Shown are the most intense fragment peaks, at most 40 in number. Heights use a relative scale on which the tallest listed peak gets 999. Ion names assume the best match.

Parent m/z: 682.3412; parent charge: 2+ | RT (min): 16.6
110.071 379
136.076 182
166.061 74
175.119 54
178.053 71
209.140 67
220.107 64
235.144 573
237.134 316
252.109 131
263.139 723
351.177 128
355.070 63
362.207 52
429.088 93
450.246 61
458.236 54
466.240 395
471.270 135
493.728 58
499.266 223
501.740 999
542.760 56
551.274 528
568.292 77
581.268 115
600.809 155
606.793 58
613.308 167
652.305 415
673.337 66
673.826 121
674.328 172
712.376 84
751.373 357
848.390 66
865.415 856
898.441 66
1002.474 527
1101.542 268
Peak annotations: 175.119 is y1 +R | 466.240 is y4 +AYG | 581.268 is y5 +D | 652.305 is y6 +A | 751.373 is y7 +V | 865.415 is y8 +N | 1002.474 is y9 +H | 501.740 is y9++ | 1101.542 is y10 +V | 551.274 is y10++ | 600.809 is y11++ +V | 263.139 is b2 +YV | 362.207 is b3 +V | 499.266 is b4 +H | 613.308 is b5 +N | 712.376 is b6 +V | 898.441 is b8 +AD | 848.390 is y8-NH3 | 542.760 is y10-NH3++ | 235.144 is a2 | 471.270 is a4 | 673.337 is precursor-H2O++ | 673.826 is precursor-NH3++ | 209.140 is internal-VH-CO | 237.134 is internal-VH | 252.109 is internal-HN | 351.177 is internal-VHN | 450.246 is internal-VVHN | 110.071 is immonium H | 136.076 is immonium Y | 674.328 is precursor-NH3++ iso1
Assignment: YVVHNVADAYGR (prob. 99%)
Modified residues: none; Elemental formula: C61H90N18O18; Mass error: -0.1 ppm; Cleavages seen: 9 of 11; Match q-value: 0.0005; Neutral mass: 1362.668 Da; Stretches of unproven order: A9-G11

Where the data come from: Recorded for this sample: material: biological traces on historical clothing; extract: SDS-PAGE single band, trypsin digest. Enzyme used for proteolysis: trypsin. MS instrument: Orbitrap Astral.